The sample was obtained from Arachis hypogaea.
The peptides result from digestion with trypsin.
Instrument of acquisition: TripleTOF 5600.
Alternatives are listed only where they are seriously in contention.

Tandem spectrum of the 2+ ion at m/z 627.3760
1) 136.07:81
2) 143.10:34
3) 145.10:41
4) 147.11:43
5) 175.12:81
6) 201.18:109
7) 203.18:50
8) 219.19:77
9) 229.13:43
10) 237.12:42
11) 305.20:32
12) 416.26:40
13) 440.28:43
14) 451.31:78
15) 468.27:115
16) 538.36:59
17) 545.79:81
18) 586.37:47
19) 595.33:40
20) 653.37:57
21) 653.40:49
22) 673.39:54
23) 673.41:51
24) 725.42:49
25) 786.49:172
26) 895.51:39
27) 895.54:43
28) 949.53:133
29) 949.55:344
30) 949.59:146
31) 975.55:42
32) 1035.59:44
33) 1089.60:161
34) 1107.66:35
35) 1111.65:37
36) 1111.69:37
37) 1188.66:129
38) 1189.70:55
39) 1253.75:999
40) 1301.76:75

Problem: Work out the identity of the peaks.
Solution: imm. Y at 136.07, y1 at 175.12, y2-NH3 at 229.13, y4 at 416.26, a1 at 440.28, b1 at 468.27, y6 at 586.37, y7 at 673.39, b4 at 725.42, y8 at 786.49, b6 at 895.51, precursor at 1253.75

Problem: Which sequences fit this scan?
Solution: (itraq8)-YLSGLGIAR, secure

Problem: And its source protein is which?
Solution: Band 7 domain-containing protein (Ahy_A04g017727, A0A445DBZ0), residues 272 to 280 (shared; other genes: 6).

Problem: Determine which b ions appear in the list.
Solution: b1, b4 and b6.

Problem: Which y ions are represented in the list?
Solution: y1, y4, y6, y7 and y8.